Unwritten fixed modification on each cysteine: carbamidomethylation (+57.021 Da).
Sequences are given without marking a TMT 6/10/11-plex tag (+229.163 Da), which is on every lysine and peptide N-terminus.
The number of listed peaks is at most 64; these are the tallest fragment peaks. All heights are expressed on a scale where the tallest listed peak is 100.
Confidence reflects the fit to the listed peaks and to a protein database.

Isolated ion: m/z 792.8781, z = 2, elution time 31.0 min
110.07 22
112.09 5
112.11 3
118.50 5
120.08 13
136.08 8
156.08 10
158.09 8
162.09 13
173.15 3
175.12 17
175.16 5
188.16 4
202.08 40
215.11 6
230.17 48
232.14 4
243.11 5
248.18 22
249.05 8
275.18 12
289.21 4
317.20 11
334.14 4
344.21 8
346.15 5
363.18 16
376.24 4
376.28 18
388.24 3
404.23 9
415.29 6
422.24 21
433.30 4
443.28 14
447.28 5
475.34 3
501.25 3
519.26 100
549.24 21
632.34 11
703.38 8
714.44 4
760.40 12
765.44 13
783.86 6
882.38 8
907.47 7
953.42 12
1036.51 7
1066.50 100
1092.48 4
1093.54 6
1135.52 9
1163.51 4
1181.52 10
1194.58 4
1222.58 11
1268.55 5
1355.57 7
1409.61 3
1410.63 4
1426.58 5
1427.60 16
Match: SSN[+0.9840]LAGFEGEMGR [0.99]
Calculated mass: 1583.7453 Da
Precursor mass error: -2.3 ppm
Matched intensity: 61%
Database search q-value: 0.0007
Measured neutral mass: 1583.742 Da
Peak assignments: y1 = 175.12, y2 = 232.14, y3 = 363.18, y5 = 549.24, y8 = 882.38, y9 = 953.42, y10 = 1066.50, y11 = 1181.52, y12 = 1268.55, b1 = 317.20, b2 = 404.23, b3 = 519.26, b4 = 632.34, b5 = 703.38, b6 = 760.40, b7 = 907.47, b8 = 1036.51, b9 = 1093.54, b10 = 1222.58, b12 = 1410.63, y1-NH3 = 158.09, y2-NH3 = 215.11, y3-NH3 = 346.15, y11-H2O = 1163.51, b3-H2O = 501.25, a1 = 289.21, a2 = 376.24, a10 = 1194.58, GFE internal = 334.14, R-NH3 immonium = 112.09, F immonium = 120.08, intact tag = 230.17

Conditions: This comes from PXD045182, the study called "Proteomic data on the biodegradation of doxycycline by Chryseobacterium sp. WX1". This one is from Chryseobacterium sp. P567. Sample details: strain: WX1; material: cells; time: 24 h; medium: doxycycline degradation medium. The proteins were cleaved with trypsin. Mass spectrometer: Orbitrap Exploris 480. Fragmentation method: HCD.